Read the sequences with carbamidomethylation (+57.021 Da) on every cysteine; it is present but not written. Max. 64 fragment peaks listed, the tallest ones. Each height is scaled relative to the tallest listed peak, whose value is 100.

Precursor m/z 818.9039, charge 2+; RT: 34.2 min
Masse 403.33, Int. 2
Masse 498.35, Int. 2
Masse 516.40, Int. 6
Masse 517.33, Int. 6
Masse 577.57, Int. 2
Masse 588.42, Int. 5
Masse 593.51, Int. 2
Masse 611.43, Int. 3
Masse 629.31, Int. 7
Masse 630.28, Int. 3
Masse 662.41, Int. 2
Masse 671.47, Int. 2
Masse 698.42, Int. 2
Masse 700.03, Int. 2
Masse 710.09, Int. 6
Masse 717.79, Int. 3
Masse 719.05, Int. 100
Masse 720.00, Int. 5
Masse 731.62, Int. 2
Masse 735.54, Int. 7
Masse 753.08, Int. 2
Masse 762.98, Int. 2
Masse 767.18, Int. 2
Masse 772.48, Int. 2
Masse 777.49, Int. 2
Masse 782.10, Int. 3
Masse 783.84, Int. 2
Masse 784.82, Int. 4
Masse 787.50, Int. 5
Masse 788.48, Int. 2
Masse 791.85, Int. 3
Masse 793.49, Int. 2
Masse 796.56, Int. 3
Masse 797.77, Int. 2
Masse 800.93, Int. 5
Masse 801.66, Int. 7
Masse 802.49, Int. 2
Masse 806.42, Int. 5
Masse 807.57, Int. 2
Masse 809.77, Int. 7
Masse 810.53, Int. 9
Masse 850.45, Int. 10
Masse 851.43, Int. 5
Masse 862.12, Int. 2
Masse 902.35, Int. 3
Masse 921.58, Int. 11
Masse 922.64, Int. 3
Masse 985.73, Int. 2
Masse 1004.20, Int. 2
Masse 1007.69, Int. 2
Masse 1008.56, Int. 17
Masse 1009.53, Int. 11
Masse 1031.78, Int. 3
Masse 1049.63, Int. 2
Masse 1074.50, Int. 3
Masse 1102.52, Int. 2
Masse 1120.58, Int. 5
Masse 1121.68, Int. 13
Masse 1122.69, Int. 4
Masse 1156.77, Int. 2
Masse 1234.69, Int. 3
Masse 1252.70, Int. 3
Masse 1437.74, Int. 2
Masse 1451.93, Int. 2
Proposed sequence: ISPSMLSADFANLDR
Probability correct: 99%
Alternative assignments: none close
Modified residues: none
Elemental formula: C70H113N19O24S
Monoisotopic mass: 1635.7927 Da
Bond coverage: 10 of 14
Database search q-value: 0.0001
Neutral mass: 1635.793 Da
Stretches of unproven order: I1-S2, P3-S4, L13-R15
Peak assignments:
y3 403.33
b5-H2O 498.35
b5 516.40
y4 517.33
y5 588.42
b6-H2O 611.43
b6 629.31
b6 isotope 630.28
b7-H2O 698.42
y13^2 719.05
y6 735.54
b8 787.50
b8 isotope 788.48
y7 850.45
y7 isotope 851.43
y8 921.58
y8 isotope 922.64
y9 1008.56
y9 isotope 1009.53
b10 1049.63
b11 1120.58
y10 1121.68
y10 isotope 1122.69
y11 1252.70

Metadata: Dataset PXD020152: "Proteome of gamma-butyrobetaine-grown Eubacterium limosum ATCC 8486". The sample comes from Eubacterium limosum. Conditions of this sample: strain: ATCC 8486; genome: CP019962.1; material: cells; treatment: gamma-butyrobetaine as growth substrate; dose: 50 mM; medium: defined anaerobic low salt medium. The digest was prepared with trypsin. Note that the instrument was Orbitrap Fusion. Fragment m/z values are accurate only to about 0.5.